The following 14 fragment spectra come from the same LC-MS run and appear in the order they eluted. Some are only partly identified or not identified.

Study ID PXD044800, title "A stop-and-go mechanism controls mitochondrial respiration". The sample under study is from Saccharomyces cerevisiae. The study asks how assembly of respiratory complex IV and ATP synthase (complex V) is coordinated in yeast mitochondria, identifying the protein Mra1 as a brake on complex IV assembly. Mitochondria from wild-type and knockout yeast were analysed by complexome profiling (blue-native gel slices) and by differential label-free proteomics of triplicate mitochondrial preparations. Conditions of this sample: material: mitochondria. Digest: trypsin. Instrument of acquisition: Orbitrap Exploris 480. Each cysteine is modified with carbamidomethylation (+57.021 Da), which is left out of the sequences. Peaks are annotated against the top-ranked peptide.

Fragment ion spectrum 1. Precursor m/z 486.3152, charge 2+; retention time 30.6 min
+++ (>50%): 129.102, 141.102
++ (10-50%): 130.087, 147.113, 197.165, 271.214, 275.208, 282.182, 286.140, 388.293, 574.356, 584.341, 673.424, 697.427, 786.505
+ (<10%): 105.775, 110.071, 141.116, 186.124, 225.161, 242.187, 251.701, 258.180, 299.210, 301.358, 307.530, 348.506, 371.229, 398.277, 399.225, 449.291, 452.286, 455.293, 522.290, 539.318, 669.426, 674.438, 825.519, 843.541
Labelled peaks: 147.11: y1 | 275.21: y2 | 388.29: y3 | 673.42: y6 | 299.21: b3 | 584.34: b6 | 697.43: b7 | 825.52: b8 | 129.10: y1-18 | 130.09: y1-17 | 258.18: y2-17 | 282.18: b3-17 | 452.29: b5-17 | 271.21: a3 | 669.43: a7 | 242.19: internal KL | 286.14: internal LGD | 398.28: internal VKLG | 399.23: internal LGDL
Candidate: AVKLGDLKK
Estimated probability: 65%
Competing matches: none in contention

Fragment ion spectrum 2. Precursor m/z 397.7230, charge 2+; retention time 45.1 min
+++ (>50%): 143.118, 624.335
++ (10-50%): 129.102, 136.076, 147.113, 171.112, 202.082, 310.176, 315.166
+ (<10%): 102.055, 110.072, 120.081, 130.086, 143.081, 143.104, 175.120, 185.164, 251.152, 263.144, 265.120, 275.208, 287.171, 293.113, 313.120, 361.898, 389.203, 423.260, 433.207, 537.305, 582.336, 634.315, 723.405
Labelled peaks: 147.11: y1 | 310.18: y2 | 423.26: y3 | 537.31: y4 | 624.34: y5 | 723.41: y6 | 171.11: b2 | 129.10: y1-18 | 130.09: y1-17 | 143.12: a2 | 202.08: internal SN | 315.17: internal SNL | 136.08: Y immonium
Candidate: AVSNLYK
Estimated probability: 98%
Competing matches: none in contention
Mods: none; Intensity explained: 84%; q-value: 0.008

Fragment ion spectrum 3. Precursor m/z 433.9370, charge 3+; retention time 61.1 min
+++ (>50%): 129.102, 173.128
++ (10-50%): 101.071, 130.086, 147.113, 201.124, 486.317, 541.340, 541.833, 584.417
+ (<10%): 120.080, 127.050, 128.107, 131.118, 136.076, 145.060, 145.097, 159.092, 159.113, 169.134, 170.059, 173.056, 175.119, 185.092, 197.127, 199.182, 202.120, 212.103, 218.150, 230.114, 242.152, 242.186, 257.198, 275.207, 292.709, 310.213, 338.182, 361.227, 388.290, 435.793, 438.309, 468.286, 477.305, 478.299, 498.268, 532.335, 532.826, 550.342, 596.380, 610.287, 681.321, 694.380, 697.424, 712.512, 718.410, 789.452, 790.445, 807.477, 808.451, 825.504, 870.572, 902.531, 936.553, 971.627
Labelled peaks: 147.11: y1 | 275.21: y2 | 388.29: y3 | 242.19: b2 | 129.10: y1-18 | 130.09: y1-17 | 257.20: y2-18 | 825.50: y7-17 | 101.07: Q immonium
Candidate: KLDTLNVQLKK
Estimated probability: 20%
Competing matches: KKLLTLEEIGR - 10%

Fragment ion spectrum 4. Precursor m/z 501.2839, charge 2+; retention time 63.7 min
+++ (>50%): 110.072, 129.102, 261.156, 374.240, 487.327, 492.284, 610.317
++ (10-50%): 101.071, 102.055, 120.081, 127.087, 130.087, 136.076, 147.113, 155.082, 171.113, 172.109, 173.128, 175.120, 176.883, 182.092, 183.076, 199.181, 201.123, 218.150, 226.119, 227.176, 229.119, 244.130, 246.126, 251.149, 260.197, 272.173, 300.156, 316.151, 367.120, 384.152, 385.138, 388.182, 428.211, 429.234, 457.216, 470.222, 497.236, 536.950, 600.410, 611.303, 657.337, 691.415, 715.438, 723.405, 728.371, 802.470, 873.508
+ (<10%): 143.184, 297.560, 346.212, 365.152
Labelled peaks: 147.11: y1 | 261.16: y2 | 374.24: y3 | 487.33: y4 | 600.41: y5 | 715.44: y6 | 802.47: y7 | 873.51: y8 | 129.10: y1-18 | 130.09: y1-17 | 244.13: y2-17 | 182.09: b2-18 | 183.08: b2-17 | 384.15: b4-18 | 385.14: b4-17 | 497.24: b5-18 | 610.32: b6-18 | 611.30: b6-17 | 723.41: b7-18 | 101.07: a1 | 172.11: a2 | 492.28: prec-18^2 | 199.18: internal IL-28 | 201.12: internal DI-28 | 227.18: internal IL | 229.12: internal DI | 316.15: internal SDI | 429.23: internal SDIL
Candidate: QASDILINK
Estimated probability: 99%
Competing matches: none in contention
Mods: none; Intensity explained: 61%; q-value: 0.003

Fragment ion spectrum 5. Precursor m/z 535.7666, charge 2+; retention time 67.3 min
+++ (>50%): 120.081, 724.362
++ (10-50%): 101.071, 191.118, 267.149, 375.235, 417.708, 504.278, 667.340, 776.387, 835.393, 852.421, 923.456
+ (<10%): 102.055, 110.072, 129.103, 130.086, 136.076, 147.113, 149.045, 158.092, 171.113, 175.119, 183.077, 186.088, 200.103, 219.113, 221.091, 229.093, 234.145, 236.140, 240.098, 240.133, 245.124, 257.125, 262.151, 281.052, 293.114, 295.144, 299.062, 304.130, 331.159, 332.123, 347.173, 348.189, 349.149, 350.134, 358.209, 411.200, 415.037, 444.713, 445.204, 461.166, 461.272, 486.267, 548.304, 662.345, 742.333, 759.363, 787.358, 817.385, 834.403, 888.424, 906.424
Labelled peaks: 175.12: y1 | 262.15: y2 | 375.24: y3 | 504.28: y4 | 667.34: y5 | 724.36: y6 | 852.42: y7 | 923.46: y8 | 219.11: b2 | 347.17: b3 | 158.09: y1-17 | 245.12: y2-17 | 358.21: y3-17 | 486.27: y4-18 | 834.40: y7-18 | 835.39: y7-17 | 417.71: y7-18^2 | 906.42: y8-17 | 191.12: a2 | 186.09: internal QG | 200.10: internal AQ | 221.09: internal GY | 257.13: internal AQG | 293.11: internal YE | 332.12: internal GYE-18 | 349.15: internal QGY | 350.13: internal GYE | 101.07: Q immonium | 102.06: E immonium | 120.08: F immonium | 136.08: Y immonium
Candidate: FAQGYELSR
Estimated probability: 99%
Competing matches: none in contention
Mods: none; Intensity explained: 78%; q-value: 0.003

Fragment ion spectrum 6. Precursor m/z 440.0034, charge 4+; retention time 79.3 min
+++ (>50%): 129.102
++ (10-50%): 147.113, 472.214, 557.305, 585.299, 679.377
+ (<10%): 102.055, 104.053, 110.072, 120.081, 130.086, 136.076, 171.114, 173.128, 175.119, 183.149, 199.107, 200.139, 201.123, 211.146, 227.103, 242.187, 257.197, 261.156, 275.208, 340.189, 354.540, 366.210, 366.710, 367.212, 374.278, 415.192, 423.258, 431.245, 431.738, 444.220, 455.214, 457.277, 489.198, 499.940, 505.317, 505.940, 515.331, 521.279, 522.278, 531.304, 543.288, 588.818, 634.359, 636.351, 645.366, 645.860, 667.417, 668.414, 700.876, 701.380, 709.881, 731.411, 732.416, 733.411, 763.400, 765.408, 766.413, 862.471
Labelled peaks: 147.11: y1 | 275.21: y2 | 374.28: y3 | 505.32: y4 | 634.36: y5 | 763.40: y6 | 862.47: y7 | 431.74: y7^2 | 531.30: y9^2 | 354.54: y9^3 | 588.82: y10^2 | 645.37: y11^2 | 709.88: y12^2 | 505.94: y13^3 | 242.19: b2 | 129.10: y1-18 | 130.09: y1-17 | 257.20: y2-18 | 636.35: y11-18^2 | 700.88: y12-18^2 | 340.19: b6-17^2 | 455.21: internal PEID | 489.20: internal VEEM | 102.06: E immonium | 104.05: M immonium | 701.38: y12-18^2 iso1
Candidate: IKPEIDAKVEEMVKK
Estimated probability: 99%
Competing matches: none in contention
Mods: none; Intensity explained: 53%; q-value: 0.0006
Further peaks fit a co-eluting peptide: REEGIPLLM[Oxidation]NK, charge 3, m/z 439.24; its peaks: 261.16: y2 | 415.19: b3 | 472.21: b4 | 521.28: y4 | 585.30: b5 | 731.41: y6

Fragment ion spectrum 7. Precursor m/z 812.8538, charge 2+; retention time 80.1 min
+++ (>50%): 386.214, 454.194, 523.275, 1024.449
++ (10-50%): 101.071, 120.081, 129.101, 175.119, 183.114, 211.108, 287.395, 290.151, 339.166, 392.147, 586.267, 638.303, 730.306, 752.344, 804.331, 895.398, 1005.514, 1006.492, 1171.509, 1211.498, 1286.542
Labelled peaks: none made
Candidate: none found

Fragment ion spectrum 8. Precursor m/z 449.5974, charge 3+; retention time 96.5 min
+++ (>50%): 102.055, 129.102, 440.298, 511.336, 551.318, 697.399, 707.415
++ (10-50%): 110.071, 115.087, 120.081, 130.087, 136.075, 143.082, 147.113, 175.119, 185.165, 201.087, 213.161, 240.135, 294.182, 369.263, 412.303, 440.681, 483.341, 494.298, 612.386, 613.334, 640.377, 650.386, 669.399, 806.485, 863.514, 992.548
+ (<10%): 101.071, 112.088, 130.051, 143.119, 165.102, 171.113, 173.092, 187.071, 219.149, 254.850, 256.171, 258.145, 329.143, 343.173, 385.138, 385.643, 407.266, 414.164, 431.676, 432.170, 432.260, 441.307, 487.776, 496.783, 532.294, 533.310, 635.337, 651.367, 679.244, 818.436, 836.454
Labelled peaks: none made
Candidate: unidentified

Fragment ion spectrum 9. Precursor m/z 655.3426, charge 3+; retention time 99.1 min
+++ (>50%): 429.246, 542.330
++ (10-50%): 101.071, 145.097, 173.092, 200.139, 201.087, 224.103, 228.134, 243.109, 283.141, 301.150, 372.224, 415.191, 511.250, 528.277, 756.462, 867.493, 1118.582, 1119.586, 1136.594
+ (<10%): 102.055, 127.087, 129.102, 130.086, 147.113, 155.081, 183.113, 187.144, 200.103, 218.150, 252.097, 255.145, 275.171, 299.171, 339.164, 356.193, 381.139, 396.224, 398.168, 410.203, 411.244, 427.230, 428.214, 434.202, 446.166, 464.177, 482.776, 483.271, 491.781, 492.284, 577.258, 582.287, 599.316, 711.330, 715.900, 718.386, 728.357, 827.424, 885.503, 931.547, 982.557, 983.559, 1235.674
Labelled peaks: none made
Candidate: unassigned

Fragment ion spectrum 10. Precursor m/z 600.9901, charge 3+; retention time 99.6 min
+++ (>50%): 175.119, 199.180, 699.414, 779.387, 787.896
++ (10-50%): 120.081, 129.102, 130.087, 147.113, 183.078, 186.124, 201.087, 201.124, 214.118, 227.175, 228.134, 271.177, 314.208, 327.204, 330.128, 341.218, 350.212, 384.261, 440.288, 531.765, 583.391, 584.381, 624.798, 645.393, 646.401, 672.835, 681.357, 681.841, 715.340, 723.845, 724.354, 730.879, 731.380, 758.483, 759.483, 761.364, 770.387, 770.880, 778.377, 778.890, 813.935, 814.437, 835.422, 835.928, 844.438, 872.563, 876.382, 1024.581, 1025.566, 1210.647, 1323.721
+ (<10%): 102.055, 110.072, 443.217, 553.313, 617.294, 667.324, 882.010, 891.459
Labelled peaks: none made
Candidate: no peptide assigned

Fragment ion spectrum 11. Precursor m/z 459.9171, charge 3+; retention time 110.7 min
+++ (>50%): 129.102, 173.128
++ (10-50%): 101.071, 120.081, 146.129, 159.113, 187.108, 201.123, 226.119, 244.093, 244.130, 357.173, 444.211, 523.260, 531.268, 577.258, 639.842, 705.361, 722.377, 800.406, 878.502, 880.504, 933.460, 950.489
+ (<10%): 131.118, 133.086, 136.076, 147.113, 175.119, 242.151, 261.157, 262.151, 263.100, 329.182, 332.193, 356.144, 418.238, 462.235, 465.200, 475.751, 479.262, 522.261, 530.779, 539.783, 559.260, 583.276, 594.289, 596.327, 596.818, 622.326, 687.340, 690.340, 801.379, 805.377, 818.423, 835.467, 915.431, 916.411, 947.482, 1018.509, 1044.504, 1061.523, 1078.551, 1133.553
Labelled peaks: 175.12: y1 | 722.38: y6 | 835.47: y7 | 418.24: y7^2 | 950.49: y8 | 475.75: y8^2 | 705.36: y6-17 | 933.46: y8-17 | 120.08: F immonium
Candidate: KLDADIFSVDVR
Estimated probability: 35%
Competing matches: none in contention

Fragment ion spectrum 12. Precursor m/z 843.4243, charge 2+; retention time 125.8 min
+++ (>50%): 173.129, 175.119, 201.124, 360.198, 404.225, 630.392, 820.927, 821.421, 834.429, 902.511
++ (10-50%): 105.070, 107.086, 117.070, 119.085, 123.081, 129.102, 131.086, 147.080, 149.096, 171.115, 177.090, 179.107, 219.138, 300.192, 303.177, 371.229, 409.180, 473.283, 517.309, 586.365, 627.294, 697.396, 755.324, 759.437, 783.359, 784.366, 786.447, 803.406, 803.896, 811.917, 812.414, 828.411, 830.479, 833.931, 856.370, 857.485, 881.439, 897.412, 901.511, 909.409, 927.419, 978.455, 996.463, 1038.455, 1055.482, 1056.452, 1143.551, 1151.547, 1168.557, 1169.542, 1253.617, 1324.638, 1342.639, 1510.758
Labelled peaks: none made
Candidate: unknown

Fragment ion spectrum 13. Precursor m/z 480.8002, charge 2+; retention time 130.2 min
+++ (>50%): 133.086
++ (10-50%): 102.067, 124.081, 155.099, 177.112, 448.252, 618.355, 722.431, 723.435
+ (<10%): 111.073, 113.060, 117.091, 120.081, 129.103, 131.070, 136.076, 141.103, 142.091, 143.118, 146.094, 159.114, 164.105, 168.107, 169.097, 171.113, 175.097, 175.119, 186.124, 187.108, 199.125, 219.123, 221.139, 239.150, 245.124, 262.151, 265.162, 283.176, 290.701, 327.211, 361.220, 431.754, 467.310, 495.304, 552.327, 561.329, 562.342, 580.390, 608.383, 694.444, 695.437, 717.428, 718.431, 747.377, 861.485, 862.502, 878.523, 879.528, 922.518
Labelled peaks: none made
Candidate: unidentified

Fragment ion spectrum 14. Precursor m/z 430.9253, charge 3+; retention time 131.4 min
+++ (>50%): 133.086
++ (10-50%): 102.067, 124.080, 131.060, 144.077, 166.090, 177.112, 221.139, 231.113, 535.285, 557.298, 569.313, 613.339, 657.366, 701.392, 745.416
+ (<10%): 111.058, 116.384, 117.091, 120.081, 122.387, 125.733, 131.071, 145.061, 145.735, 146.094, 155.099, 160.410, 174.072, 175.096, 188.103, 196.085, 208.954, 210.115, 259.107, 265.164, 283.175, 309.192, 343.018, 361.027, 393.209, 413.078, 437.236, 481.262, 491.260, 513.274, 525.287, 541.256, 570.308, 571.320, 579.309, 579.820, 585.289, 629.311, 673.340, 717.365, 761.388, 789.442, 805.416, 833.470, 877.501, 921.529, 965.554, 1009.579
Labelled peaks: none made
Candidate: no reliable match